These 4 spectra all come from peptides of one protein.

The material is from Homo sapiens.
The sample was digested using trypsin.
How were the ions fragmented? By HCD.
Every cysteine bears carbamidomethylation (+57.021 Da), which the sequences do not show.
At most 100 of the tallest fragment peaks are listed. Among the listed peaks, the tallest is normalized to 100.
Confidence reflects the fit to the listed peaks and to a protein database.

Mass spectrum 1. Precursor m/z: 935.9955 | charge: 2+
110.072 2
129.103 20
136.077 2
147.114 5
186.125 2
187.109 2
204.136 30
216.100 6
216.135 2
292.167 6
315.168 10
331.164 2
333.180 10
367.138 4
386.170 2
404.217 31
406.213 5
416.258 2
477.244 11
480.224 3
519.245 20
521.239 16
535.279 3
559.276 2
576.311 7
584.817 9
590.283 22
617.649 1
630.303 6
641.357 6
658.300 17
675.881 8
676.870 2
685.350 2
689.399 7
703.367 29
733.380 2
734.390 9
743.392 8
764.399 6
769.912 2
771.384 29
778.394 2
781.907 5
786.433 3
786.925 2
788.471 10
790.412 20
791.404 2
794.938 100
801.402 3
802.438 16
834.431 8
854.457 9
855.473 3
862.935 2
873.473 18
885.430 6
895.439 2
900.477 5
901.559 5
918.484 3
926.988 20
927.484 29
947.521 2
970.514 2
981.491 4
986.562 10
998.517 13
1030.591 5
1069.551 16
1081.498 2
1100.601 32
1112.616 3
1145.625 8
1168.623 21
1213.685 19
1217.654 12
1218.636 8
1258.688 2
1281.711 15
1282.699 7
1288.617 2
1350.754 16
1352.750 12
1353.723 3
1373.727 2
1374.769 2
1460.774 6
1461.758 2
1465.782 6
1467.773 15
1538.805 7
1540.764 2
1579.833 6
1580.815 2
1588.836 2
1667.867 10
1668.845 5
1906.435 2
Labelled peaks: 147.114 y1, 204.136 y2, 333.180 y3, 404.217 y4, 519.245 y5, 590.283 y6, 703.367 y7, 802.438 y8, 873.473 y9, 986.562 y10, 1100.601 y11, 1213.685 y12, 1350.754 y13, 675.881 y13(2+), 1465.782 y14, 1579.833 y15, 790.412 y15(2+), 854.457 y16(2+), 292.167 b2, 406.213 b3, 521.239 b4, 658.300 b5, 771.384 b6, 885.430 b7, 998.517 b8, 1069.551 b9, 535.279 b9(2+), 1168.623 b10, 584.817 b10(2+), 1281.711 b11, 641.357 b11(2+), 1352.750 b12, 676.870 b12(2+), 1467.773 b13, 734.390 b13(2+), 1538.805 b14, 769.912 b14(2+), 1667.867 b15, 834.431 b15(2+), 862.935 b16(2+), 129.103 y1-H2O, 186.125 y2-H2O, 187.109 y2-NH3, 315.168 y3-H2O, 685.350 y7-H2O, 855.473 y9-H2O, 781.907 y15-NH3(2+), 981.491 b8-NH3, 630.303 a5, 743.392 a6, 970.514 a8, 926.988 precursor-H2O(2+), 927.484 precursor-NH3(2+), 367.138 int(NDH), 480.224 int(NDHI), 110.072 imm(H), 136.077 imm(Y)
Putative peptide: YKNDHINLAVLADAEGK, 0.99

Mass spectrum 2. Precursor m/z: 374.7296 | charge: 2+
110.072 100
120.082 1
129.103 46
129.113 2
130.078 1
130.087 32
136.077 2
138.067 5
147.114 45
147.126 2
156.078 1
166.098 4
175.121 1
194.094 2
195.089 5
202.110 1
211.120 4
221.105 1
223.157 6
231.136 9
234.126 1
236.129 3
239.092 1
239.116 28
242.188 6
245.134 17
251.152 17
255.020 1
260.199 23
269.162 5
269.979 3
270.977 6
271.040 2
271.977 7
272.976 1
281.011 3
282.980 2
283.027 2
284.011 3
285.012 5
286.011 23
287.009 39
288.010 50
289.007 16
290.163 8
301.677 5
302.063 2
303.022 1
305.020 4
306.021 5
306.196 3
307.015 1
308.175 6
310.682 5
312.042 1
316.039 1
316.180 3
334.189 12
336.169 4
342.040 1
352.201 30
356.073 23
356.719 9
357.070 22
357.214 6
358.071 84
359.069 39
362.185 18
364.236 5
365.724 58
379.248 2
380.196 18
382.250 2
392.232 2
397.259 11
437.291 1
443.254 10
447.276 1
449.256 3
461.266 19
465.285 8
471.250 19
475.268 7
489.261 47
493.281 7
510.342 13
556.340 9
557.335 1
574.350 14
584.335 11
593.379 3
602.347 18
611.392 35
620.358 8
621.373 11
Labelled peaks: 147.114 y1, 260.199 y2, 397.259 y3, 510.342 y4, 611.392 y5, 239.116 b2, 352.201 b3, 489.261 b4, 245.134 b4(2+), 602.347 b5, 301.677 b5(2+), 129.103 y1-H2O, 130.087 y1-NH3, 242.188 y2-H2O, 379.248 y3-H2O, 593.379 y5-H2O, 221.105 b2-H2O, 334.189 b3-H2O, 471.250 b4-H2O, 236.129 b4-H2O(2+), 584.335 b5-H2O, 211.120 a2, 461.266 a4, 574.350 a5, 365.724 precursor-H2O(2+), 223.157 int(LH-CO), 251.152 int(LH), 364.236 int(LHL), 465.285 int(TLHL), 110.072 imm(H)
Putative peptide: HTLHLK, 0.98

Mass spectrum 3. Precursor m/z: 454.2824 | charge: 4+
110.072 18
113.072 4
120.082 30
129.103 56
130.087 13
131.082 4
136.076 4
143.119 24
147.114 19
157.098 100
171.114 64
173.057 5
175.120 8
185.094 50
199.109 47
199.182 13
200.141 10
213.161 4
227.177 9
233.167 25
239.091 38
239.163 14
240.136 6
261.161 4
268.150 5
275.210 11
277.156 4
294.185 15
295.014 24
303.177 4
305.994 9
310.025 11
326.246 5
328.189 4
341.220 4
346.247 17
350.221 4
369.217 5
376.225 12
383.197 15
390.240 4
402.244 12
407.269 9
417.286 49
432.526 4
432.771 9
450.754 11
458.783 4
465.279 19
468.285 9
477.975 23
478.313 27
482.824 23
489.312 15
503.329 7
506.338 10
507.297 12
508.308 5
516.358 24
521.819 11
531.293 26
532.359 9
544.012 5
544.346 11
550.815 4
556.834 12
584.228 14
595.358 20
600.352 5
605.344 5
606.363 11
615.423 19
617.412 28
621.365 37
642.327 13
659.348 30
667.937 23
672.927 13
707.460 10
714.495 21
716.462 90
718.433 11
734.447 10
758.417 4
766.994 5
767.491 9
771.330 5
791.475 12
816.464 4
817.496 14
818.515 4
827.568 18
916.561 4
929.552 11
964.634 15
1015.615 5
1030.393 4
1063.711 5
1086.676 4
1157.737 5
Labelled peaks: 147.114 y1, 275.210 y2, 346.247 y3, 417.286 y4, 516.358 y5, 615.423 y6, 714.495 y7, 964.634 y9, 482.824 y9(2+), 1063.711 y10, 532.359 y10(2+), 617.412 y12(2+), 667.937 y13(2+), 716.462 y14(2+), 477.975 y14(3+), 766.994 y15(2+), 544.012 y16(3+), 432.526 y17(4+), 185.094 b2, 383.197 b4, 550.815 b11(2+), 600.352 b12(2+), 129.103 y1-H2O, 130.087 y1-NH3, 707.460 y14-H2O(2+), 157.098 a2, 341.220 int(VVAA), 350.221 int(LVH), 369.217 int(PTGL), 468.285 int(PTGLV), 605.344 int(PTGLVH), 110.072 imm(H), 478.313 y14(3+) M+1
Putative peptide: SPPTPTGLVHLVVVAAKK, 0.99

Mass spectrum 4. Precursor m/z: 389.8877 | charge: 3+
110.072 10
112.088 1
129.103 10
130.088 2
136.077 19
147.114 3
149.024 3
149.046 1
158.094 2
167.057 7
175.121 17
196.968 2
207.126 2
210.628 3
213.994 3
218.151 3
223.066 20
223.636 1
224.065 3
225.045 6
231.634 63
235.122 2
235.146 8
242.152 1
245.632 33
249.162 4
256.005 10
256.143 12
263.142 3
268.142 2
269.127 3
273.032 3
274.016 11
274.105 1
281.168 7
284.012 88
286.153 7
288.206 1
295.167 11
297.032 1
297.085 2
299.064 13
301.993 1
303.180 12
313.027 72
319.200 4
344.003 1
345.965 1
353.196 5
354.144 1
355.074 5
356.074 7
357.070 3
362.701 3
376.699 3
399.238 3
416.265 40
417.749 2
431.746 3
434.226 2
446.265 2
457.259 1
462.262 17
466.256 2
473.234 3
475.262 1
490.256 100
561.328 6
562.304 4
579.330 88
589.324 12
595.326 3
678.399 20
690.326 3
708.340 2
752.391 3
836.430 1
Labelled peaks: 175.121 y1, 303.180 y2, 416.265 y3, 579.330 y4, 678.399 y5, 256.143 b2, 353.196 b3, 490.256 b4, 245.632 b4(2+), 589.324 b5, 295.167 b5(2+), 752.391 b6, 376.699 b6(2+), 158.094 y1-NH3, 286.153 y2-NH3, 399.238 y3-NH3, 562.304 y4-NH3, 473.234 b4-NH3, 462.262 a4, 561.328 a5, 207.126 int(PH-CO), 235.122 int(PH), 235.146 int(VY-CO), 242.152 int(LQ), 263.142 int(VY), 110.072 imm(H), 112.088 imm(R-NH3), 136.077 imm(Y)
Putative peptide: (ac)-GRPHVYLQR, 0.99

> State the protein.
Uncharacterized protein KIAA2013 (KIAA2013, Q8IYS2).

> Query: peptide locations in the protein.
GRPHVYLQR (197-205), SPPTPTGLVHLVVVAAKK (251-268), YKNDHINLAVLADAEGK (488-504), HTLHLK (569-574).

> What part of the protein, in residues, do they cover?
50 of 634 residues; coverage 8%.